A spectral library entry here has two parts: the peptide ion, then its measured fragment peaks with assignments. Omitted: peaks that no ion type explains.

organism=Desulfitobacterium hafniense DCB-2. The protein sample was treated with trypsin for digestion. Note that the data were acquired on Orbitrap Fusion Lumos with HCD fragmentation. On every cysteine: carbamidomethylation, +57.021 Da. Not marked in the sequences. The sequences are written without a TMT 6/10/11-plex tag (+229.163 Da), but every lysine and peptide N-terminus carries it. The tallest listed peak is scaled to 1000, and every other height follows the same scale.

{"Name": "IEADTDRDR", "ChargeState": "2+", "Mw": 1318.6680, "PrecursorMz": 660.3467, "data": {"158.094": [80, "y1-NH3"],"175.121": [1000, "y1"],"230.172": [749, "cleaved tag"],"272.138": [195, "y2-H2O"],"273.122": [87, "y2-NH3"],"290.149": [213, "y2"],"315.263": [274, "a1"],"343.258": [270, "b1"],"428.241": [272, "y3-H2O"],"429.225": [103, "y3-NH3"],"444.307": [84, "a2"],"446.252": [80, "y3"],"472.302": [340, "b2"],"488.215": [157, "internal DTDR"],"515.778": [80, "b7++"],"543.341": [130, "b3"],"564.287": [77, "b8-H2O++"],"573.292": [315, "b8++"],"644.318": [120, "y5-H2O"],"645.303": [94, "y5-NH3"],"651.344": [491, "p-H2O++"],"658.369": [666, "b4"],"662.329": [54, "y5"],"759.418": [62, "b5"],"874.446": [392, "b6"],"1128.545": [80, "b8-NH3"],"1145.573": [205, "b8"]}}
Estimated probability: 0.99

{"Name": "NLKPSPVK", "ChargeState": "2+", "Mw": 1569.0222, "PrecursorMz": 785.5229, "data": {"230.172": [1000, "cleaved tag"],"344.215": [163, "b1"],"376.278": [203, "y1"],"429.307": [141, "a2"],"457.300": [118, "b2"],"572.403": [175, "y3"],"756.487": [190, "y5"],"814.562": [298, "b3"]}}
Estimated probability: 0.95

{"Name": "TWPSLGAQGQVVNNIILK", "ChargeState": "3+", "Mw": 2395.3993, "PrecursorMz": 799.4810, "data": {"101.072": [138, "Q immonium"],"186.089": [250, "internal QG"],"200.104": [90, "internal AQ"],"200.140": [108, "internal QV-CO"],"214.120": [74, "internal VN"],"228.136": [63, "internal QV"],"229.095": [234, "internal NN"],"230.172": [511, "cleaved tag"],"257.126": [114, "internal GAQ"],"285.158": [114, "internal GQV"],"314.148": [169, "internal QGQ"],"328.164": [91, "internal VNN"],"331.220": [298, "b1"],"342.180": [110, "internal NNI"],"376.279": [848, "y1"],"489.306": [160, "a2"],"489.364": [1000, "y2"],"517.302": [747, "b2"],"554.299": [73, "internal PSLGAQ"],"602.448": [942, "y3"],"673.393": [93, "a4"],"683.376": [219, "b4-H2O"],"701.387": [505, "b4"],"715.533": [219, "y4"],"786.476": [128, "a5"],"796.461": [95, "b5-H2O"],"814.472": [481, "b5"],"829.577": [182, "y5"],"853.484": [56, "b6-H2O"],"871.494": [596, "b6"],"914.535": [168, "a7"],"942.531": [624, "b7"],"943.621": [252, "y6"],"1042.599": [59, "a8"],"1042.690": [206, "y7"],"1043.604": [60, "a8 iso1"],"1070.590": [219, "b8"],"1127.611": [220, "b9"],"1141.755": [78, "y8"],"1227.676": [62, "a10"],"1228.674": [68, "a10 iso1"],"1255.671": [320, "b10"],"1354.738": [92, "b11"],"1355.746": [92, "b11 iso1"]}}
Estimated probability: 0.99

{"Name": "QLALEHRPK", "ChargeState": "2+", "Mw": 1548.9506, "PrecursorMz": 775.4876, "data": {"110.072": [115, "H immonium"],"230.171": [942, "cleaved tag"],"294.169": [107, "internal HR"],"330.236": [441, "a1"],"358.231": [766, "b1"],"376.278": [163, "y1"],"383.751": [67, "y4++"],"443.320": [105, "a2"],"471.316": [401, "b2"],"473.332": [1000, "y2"],"542.354": [556, "b3"],"612.406": [239, "y3-NH3"],"627.442": [69, "a4"],"629.432": [136, "y3"],"655.438": [317, "b4"],"749.468": [140, "y4-NH3"],"766.492": [917, "y4"],"766.974": [586, "p-NH3++"],"784.481": [363, "b5"],"878.507": [73, "y5-NH3"],"895.534": [140, "y5"],"921.540": [212, "b6"],"991.590": [73, "y6-NH3"],"1008.619": [222, "y6"],"1060.617": [129, "b7-NH3"],"1077.643": [92, "b7"],"1079.657": [380, "y7"],"1175.709": [104, "y8-NH3"],"1192.739": [482, "y8"]}}
Estimated probability: 0.99